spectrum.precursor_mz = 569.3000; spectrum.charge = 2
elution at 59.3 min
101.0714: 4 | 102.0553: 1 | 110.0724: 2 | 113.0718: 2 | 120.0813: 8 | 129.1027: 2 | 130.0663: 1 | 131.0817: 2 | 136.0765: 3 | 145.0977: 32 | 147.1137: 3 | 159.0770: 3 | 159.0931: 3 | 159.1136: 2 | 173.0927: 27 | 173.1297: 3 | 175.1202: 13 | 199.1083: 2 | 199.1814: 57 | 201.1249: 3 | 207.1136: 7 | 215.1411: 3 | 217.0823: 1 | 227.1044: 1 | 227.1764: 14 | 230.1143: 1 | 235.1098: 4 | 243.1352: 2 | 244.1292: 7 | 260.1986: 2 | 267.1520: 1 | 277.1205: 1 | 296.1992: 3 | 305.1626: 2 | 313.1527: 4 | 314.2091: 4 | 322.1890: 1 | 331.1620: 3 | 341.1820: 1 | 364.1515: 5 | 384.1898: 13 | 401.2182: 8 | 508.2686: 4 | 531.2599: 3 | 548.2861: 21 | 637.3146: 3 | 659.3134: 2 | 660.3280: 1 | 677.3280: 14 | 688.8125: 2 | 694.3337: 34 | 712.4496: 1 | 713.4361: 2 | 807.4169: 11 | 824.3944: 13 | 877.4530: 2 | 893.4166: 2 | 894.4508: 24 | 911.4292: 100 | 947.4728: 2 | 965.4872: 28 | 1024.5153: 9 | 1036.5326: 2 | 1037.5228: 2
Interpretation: IISFEFPER
Certainty: 0.99
Not ruled out: nothing close
Modified residues: none
Error: -1.0 ppm
Intensity explained: 57%
Backbone bonds with an ion: 7 of 8
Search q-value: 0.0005
Organism: Saccharomyces cerevisiae
Annotation: 911.4292 y7, 199.1814 a2, 548.2861 y4, 677.3280 y5, 227.1764 b2, 824.3944 y6, 175.1202 y1, 384.1898 y3-NH3, 1024.5153 y8, 120.0813 imm F, 401.2182 y3, 207.1136 int. SF-CO, 364.1515 int. SFE, 314.2091 b3, 235.1098 int. SF, 201.1249 int. IS, 173.1297 int. IS-CO, 531.2599 y4-NH3, 296.1992 b3-H2O, 659.3134 y5-H2O, 893.4166 y7-H2O, 199.1083 int. PE-CO, 227.1044 int. PE, 277.1205 int. FE, 102.0553 imm E

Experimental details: The sample was taken from Saccharomyces cerevisiae. The digesting enzyme was trypsin.